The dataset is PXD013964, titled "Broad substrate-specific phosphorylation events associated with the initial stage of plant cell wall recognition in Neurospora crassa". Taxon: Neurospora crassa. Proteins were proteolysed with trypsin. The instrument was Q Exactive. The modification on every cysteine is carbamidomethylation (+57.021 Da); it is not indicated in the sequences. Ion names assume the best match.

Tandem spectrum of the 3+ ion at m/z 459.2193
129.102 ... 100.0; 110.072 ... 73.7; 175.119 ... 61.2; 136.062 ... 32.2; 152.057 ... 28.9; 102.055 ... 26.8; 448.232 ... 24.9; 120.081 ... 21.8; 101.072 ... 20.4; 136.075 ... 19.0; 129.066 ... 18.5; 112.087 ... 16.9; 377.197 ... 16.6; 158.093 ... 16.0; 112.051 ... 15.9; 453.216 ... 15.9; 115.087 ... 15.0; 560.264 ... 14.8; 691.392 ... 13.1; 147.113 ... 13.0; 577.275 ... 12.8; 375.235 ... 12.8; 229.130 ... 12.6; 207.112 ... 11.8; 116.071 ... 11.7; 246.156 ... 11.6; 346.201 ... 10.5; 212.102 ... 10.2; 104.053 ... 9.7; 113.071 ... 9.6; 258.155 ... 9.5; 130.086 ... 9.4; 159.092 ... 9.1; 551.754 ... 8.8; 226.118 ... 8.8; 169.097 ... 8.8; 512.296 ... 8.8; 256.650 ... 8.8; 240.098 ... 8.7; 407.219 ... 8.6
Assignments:
101.072: a1
102.055: imm. E
104.053: imm. M
112.087: imm. R-NH3
158.093: y1-NH3
175.119: y1
229.130: a2
240.098: b2-NH3
246.156: y2
377.197: y3
448.232: y4
453.216: precursor-H2O+++
551.754: y9-NH3++
560.264: y9++
577.275: y5
ID: QQQREEEAMAR
Probability correct: 99%
Modifications: none
Elemental formula: C53H90N20O21S
Calculated mass: 1374.6310 Da
Mass error: +3.7 ppm
Matched intensity: 36%
From protein: Eukaryotic translation initiation factor 3 subunit A (eif3a, Q7RWT1)
Protein positions: 884-894
Protein's organism: Neurospora crassa